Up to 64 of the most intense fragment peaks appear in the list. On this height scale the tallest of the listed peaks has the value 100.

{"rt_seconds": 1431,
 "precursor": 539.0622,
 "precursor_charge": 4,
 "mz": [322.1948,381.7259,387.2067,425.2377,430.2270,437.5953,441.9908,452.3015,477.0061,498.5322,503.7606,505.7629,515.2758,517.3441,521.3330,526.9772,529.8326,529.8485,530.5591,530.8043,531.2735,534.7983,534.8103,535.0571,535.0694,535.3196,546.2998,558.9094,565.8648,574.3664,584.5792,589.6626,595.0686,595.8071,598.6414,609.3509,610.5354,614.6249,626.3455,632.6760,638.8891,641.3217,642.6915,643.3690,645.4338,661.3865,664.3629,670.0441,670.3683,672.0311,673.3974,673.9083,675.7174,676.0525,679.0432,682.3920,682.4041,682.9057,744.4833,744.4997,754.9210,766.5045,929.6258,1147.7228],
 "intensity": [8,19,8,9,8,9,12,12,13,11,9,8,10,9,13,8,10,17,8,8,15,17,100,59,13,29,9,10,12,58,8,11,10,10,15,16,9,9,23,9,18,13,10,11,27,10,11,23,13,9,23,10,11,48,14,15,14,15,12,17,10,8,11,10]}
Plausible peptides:
1) KTRAWFSEAFGKVKEKLK (confidence 0.99)
PTMs: none | Elemental formula: C101H161N27O25 | Calculated mass: 2152.2157 Da | Mass error: +1.9 ppm | Matched intensity: 45% | Bond coverage: 10 of 17 | Protein match: Apolipoprotein C-I (Apoc1, P34928) | Species: Mus musculus
Fragment assignments: 387.2067 is b6-NH3 2+ | 503.7606 is b8 2+ | 515.2758 is internal TRAW | 517.3441 is y4 | 534.8103 is precursor-NH3 4+ | 535.0571 is precursor-NH3 4+ M+1 | 546.2998 is b14 3+ | 574.3664 is y10 2+ | 626.3455 is b5-NH3 | 638.8891 is y11 2+ | 641.3217 is b11 2+ | 643.3690 is b5 | 645.4338 is y5 | 673.3974 is y12-H2O 2+ | 675.7174 is y17 3+ | 682.4041 is y12 2+ | 682.9057 is y12 2+ M+1 | 744.4997 is y6 | 929.6258 is y8 | 1147.7228 is y10

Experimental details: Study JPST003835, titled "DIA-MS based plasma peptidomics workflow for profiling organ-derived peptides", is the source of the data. Source organism: Mus musculus. Experimental condition: material: liver; extract: endogenous peptide extract. There was no protease digestion in this experiment. The spectra were recorded on timsTOF HT.